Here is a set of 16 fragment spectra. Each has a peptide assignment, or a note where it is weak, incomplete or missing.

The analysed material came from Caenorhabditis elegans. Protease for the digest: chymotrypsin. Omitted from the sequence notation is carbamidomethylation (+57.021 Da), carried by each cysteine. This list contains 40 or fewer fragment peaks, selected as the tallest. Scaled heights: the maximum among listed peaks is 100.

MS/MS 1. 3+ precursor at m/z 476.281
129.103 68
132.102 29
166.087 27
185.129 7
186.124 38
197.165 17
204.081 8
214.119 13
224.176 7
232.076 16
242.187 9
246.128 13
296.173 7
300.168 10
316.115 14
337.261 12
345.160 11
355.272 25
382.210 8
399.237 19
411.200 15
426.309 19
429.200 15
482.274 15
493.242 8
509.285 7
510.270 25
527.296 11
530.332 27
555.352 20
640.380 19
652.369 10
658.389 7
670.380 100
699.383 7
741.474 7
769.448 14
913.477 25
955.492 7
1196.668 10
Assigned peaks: 670.380 [b6], 132.102 [y1], 530.332 [y5], 355.272 [b3], 555.352 [b5], 426.309 [b4], 399.237 [internal GKNV], 429.200 [internal IAED], 316.115 [internal AED], 769.448 [b7], 337.261 [b3-H2O], 1196.668 [b11], 300.168 [internal GKN], 652.369 [b6-H2O], 242.187 [b2], 224.176 [b2-H2O], 658.389 [y6]
Match: KLIAEDVQGKNVL - 99%
Source protein: Small ribosomal subunit protein eS1 (rps-3A, P48154)

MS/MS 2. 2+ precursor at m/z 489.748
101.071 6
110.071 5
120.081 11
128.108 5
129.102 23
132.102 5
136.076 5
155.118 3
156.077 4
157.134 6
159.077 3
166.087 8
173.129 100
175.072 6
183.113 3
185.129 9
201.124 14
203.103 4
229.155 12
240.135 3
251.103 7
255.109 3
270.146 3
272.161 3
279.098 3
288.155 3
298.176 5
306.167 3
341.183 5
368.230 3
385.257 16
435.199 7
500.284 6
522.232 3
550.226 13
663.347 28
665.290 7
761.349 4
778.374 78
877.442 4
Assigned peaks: 173.129 [a2], 778.374 [y6], 663.347 [y5], 385.257 [y3], 201.124 [b2], 550.226 [internal DYDR], 229.155 [y2], 251.103 [internal DY-CO], 435.199 [internal YDR], 500.284 [y4], 136.076 [imm(Y)], 132.102 [y1], 877.442 [y7], 761.349 [y6-NH3], 288.155 [a3], 279.098 [internal DY], 368.230 [y3-NH3], 183.113 [b2-H2O]
Match: TVDYDRPL - 99%
Source protein: Erlin (erl-1, A3QMC6)

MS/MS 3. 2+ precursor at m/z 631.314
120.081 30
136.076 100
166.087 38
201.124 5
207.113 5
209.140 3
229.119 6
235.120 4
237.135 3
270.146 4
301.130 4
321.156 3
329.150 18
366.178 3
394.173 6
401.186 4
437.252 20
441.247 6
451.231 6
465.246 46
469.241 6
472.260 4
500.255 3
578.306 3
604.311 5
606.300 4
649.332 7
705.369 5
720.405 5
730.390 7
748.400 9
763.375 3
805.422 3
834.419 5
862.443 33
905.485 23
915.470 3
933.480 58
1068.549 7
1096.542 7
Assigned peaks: 136.076 [imm(Y)], 933.480 [b10], 465.246 [b4], 166.087 [y1], 862.443 [b9], 120.081 [imm(F)], 905.485 [a10], 437.252 [a4], 329.150 [y2], 748.400 [b7], 1096.542 [b11], 1068.549 [a11], 730.390 [b7-H2O], 649.332 [b6], 469.241 [internal PSVGGA], 229.119 [b2], 720.405 [a7], 201.124 [a2], 235.120 [internal HP], 805.422 [b8], 209.140 [internal VH-CO], 915.470 [b10-H2O], 237.135 [internal VH], 366.178 [internal EVH]
Match: VEVHPSVGGAYF - 98%
Source protein: Mitochondrial Ribosomal Protein, Large (mrpl-39, Q4W5T0)

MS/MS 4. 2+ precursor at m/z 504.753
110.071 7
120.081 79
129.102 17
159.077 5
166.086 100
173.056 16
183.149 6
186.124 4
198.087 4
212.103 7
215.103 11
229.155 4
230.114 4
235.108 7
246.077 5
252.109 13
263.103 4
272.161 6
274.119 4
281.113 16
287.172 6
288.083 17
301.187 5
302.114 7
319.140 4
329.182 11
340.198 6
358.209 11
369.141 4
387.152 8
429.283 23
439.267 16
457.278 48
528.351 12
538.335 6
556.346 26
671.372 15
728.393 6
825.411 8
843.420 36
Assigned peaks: 166.086 [y1], 120.081 [imm(F)], 457.278 [b5], 843.420 [b9], 556.346 [b6], 429.283 [a5], 288.083 [internal DGD], 173.056 [internal DG], 281.113 [y2], 439.267 [b5-H2O], 671.372 [b7], 528.351 [a6], 358.209 [b4], 329.182 [internal GTAV], 215.103 [internal VD], 387.152 [internal VDGD], 825.411 [b9-H2O], 212.103 [internal GTA-H2O], 272.161 [internal TAV], 538.335 [b6-H2O], 287.172 [b3], 340.198 [b4-H2O], 728.393 [b8], 159.077 [internal GT], 186.124 [b2], 230.114 [internal GTA], 263.103 [y2-H2O]
Match: KGTAVVDGDF - 99%
Source protein: Probable peroxiredoxin prdx-3 (prdx-3, Q21824)

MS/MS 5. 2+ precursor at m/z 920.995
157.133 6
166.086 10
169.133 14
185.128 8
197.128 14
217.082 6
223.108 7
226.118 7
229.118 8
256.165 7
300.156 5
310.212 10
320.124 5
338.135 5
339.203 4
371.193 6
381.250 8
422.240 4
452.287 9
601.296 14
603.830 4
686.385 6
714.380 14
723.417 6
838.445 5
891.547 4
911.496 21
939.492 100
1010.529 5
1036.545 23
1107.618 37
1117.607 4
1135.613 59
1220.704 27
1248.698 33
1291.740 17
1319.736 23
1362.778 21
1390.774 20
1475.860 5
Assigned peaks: 939.492 [b8], 1135.613 [b10], 1107.618 [a10], 1248.698 [b11], 1220.704 [a11], 1036.545 [b9], 1319.736 [b12], 1362.778 [a13], 911.496 [a8], 1390.774 [b13], 1291.740 [a12], 601.296 [b5], 714.380 [b6], 169.133 [internal PV-CO], 197.128 [internal PV], 310.212 [internal PVI], 166.086 [y1], 452.287 [internal PVIAA], 185.128 [internal IA], 381.250 [internal PVIA], 229.118 [internal VE], 223.108 [y2], 256.165 [internal IAA], 226.118 [internal PQ], 371.193 [internal AAID], 157.133 [internal IA-CO], 686.385 [a6], 217.082 [b2], 338.135 [y3], 320.124 [y3-H2O], 300.156 [internal AID], 422.240 [internal PQPV], 1117.607 [b10-H2O], 339.203 [internal LPQ]
Match: TDVERLPQPVIAAIDGF - 99%
Source protein: Enoyl-CoA hydratase, mitochondrial (ech-5, O45106)

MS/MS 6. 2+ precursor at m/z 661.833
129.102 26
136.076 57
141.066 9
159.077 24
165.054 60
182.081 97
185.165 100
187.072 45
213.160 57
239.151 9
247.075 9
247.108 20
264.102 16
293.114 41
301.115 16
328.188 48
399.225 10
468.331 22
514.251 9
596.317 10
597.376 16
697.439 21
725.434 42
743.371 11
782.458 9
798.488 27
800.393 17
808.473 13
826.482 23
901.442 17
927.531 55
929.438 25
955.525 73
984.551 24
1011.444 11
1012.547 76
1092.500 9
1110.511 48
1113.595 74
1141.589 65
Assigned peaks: 185.165 [a2], 182.081 [y1], 1012.547 [b9], 1113.595 [a10], 955.525 [b8], 1141.589 [b10], 136.076 [imm(Y)], 213.160 [b2], 927.531 [a8], 1110.511 [y9], 187.072 [internal EG], 725.434 [b6], 293.114 [y2-H2O], 798.488 [a7], 159.077 [internal EG-CO], 984.551 [a9], 826.482 [b7], 468.331 [b4], 697.439 [a6], 597.376 [b5], 808.473 [b7-H2O], 1011.444 [y8], 1092.500 [y9-H2O]
Match: VIVREQTEGEY - 99%
Source protein: Probable isocitrate dehydrogenase [NAD] subunit beta, mitochondrial (idhb-1, Q93353)

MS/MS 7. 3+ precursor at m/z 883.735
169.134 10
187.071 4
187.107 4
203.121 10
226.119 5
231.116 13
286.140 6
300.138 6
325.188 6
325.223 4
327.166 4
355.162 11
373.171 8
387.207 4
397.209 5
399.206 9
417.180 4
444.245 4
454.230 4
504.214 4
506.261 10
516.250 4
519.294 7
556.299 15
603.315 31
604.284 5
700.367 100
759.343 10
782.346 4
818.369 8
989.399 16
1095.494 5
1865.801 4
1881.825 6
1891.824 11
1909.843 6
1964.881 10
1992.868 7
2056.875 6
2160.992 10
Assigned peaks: 989.399 [b8], 1891.824 [b17-H2O], 759.343 [b6], 1992.868 [b18-CH4SO], 1909.843 [b17], 2056.875 [b18], 397.209 [y3], 782.346 [b13 2+]
Match: (ac)-SRNPFDDDYRPSAASSTM(ox)PVKSY - 90%
Source protein: Soluble NSF attachment protein 29 (snap-29, P83351)

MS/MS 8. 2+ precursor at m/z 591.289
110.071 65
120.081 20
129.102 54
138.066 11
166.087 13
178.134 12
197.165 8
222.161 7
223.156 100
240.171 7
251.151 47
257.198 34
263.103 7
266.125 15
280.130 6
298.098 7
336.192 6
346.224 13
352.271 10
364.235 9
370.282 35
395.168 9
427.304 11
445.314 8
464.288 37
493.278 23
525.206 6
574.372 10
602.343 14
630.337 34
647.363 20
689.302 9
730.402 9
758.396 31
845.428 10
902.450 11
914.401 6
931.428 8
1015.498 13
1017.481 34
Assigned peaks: 223.156 [a2], 110.071 [imm(H)], 251.151 [b2], 630.337 [b5], 758.396 [b6], 493.278 [b4], 120.081 [imm(F)], 266.125 [internal HQ], 602.343 [a5], 166.087 [y1], 346.224 [b3-H2O], 902.450 [b8], 845.428 [b7], 689.302 [y6], 730.402 [a6], 364.235 [b3], 395.168 [internal EHQ], 931.428 [y8], 263.103 [y2-NH3], 914.401 [y8-NH3], 280.130 [y2]
Match: HIIEHQSGNF - 99%
Source protein: Pumilio domain-containing protein 12 (puf-12, Q09622)

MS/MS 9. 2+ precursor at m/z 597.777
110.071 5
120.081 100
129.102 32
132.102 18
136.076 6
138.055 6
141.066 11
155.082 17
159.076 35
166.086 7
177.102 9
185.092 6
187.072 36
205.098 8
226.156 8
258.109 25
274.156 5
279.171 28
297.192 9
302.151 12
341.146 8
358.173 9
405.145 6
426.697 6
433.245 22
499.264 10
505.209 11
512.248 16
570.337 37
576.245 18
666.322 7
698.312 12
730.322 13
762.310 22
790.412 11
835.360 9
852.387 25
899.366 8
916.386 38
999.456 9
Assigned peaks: 120.081 [imm(F)], 916.386 [b9], 187.072 [b2], 159.076 [a2], 279.171 [y2], 852.387 [b9-CH4SO], 258.109 [b3], 433.245 [y4], 762.310 [b7], 132.102 [y1], 155.082 [internal PG], 302.151 [internal PGF], 698.312 [b7-CH4SO], 505.209 [internal M(ox)KND], 790.412 [y7], 999.456 [b10-CH4SO], 358.173 [internal KND], 177.102 [internal GF-CO], 341.146 [b4-CH4SO], 205.098 [internal GF], 899.366 [b9-NH3], 405.145 [b4]
Match: GEAM(ox)KNDPGFL - 98%
Source protein: Mitochondrial prohibitin complex protein 2 (phb-2, P50093)

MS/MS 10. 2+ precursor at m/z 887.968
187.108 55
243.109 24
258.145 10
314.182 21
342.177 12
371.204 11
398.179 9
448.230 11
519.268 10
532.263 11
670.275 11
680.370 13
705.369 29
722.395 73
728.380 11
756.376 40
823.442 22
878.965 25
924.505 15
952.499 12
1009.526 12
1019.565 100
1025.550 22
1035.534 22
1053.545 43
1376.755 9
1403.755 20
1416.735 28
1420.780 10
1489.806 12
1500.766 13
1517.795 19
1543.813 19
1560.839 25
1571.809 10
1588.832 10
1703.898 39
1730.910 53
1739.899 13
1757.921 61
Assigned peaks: nothing assigned
Match: unidentified

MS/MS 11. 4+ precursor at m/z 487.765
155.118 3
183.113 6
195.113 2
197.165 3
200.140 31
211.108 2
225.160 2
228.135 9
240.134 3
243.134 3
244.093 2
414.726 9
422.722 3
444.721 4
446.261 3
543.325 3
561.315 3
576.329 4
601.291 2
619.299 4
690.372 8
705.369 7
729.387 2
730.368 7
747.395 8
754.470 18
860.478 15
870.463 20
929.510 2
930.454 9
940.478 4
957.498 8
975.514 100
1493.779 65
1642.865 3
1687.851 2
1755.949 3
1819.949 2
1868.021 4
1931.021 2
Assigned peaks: nothing assigned
Match: unidentified

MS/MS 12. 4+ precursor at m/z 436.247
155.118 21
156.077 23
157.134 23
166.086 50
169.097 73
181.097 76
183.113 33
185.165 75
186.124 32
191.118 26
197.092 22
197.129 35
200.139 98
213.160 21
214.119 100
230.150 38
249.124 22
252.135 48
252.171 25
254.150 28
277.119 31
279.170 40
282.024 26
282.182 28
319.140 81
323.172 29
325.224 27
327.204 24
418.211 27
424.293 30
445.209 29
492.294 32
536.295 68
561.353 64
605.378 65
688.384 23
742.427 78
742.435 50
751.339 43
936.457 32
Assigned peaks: 214.119 [b2], 319.140 [y2], 742.427 [y6], 561.353 [internal PVKVH], 186.124 [a2], 424.293 [internal PVKV], 445.209 [internal PAFE], 282.182 [internal IPA], 325.224 [internal KPV], 418.211 [y3], 327.204 [b3], 197.092 [b2-NH3]
Match: VNIPAFETKPVKVHY - 90%
Source protein: Dolichyl-diphosphooligosaccharide--protein glycosyltransferase subunit 1 (ribo-1, Q9GZH4)

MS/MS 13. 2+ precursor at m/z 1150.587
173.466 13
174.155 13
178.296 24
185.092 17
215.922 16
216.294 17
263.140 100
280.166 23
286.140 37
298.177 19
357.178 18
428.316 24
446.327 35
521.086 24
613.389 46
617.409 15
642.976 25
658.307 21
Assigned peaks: 263.140 [y2], 286.140 [b3], 280.166 [internal PSI-H2O], 298.177 [internal PSI], 357.178 [b4]
Match: DVAAPSIIVTEAGGVVTDPTGSPF - 60%

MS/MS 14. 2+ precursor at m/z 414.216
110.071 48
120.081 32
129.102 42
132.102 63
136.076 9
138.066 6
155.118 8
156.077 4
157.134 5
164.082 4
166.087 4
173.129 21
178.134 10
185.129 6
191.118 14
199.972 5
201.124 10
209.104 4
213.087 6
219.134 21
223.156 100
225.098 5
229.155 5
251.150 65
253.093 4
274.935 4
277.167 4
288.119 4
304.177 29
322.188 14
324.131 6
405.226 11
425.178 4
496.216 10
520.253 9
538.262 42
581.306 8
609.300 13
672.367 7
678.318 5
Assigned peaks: 223.156 [a2], 251.150 [b2], 132.102 [y1], 110.071 [imm(H)], 538.262 [b5], 304.177 [b3-H2O], 219.134 [y2], 322.188 [b3], 609.300 [b6], 405.226 [b4-H2O], 201.124 [y2-H2O], 520.253 [b5-H2O], 581.306 [a6], 185.129 [internal IA], 678.318 [b7-H2O], 157.134 [internal IA-CO], 288.119 [internal ATD]
Match: HIATDASL - 90%
Source protein: MOSC domain-containing protein (CELE_F22B8.7, O45394)

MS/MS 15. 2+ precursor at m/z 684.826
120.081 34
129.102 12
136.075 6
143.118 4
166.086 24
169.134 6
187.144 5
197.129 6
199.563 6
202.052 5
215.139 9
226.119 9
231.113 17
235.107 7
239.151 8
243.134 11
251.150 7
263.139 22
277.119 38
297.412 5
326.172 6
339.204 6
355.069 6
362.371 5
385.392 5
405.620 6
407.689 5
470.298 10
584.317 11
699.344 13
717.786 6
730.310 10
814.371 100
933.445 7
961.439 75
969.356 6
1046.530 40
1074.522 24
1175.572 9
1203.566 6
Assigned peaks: 814.371 [b7], 961.439 [b8], 1046.530 [a9], 277.119 [y2-H2O], 120.081 [imm(F)], 1074.522 [b9], 166.086 [y1], 699.344 [b6], 243.134 [internal LE], 584.317 [b5], 215.139 [internal LE-CO], 1175.572 [a10], 239.151 [b2-NH3], 933.445 [a8], 1203.566 [b10], 407.689 [b7 2+]
Match: VRQAEDDFLEF - 98%
Source protein: Putative syntaxin-2 (syx-2, Q20574)

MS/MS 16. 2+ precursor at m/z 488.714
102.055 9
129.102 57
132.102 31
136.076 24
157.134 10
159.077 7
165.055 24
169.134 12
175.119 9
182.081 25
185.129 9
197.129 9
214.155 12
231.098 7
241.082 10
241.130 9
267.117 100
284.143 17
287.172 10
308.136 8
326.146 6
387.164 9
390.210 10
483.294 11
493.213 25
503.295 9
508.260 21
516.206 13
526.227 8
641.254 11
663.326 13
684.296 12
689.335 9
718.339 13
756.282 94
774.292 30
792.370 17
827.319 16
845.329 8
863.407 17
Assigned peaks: 756.282 [b6-H2O], 132.102 [y1], 774.292 [b6], 827.319 [b7-H2O], 516.206 [internal ERDD], 718.339 [y6], 641.254 [b5-H2O], 241.082 [b2-H2O], 387.164 [internal RDD], 185.129 [y2-H2O], 102.055 [a1], 845.329 [b7], 526.227 [b4-H2O], 231.098 [a2]
Match: EEERDDAL - 80%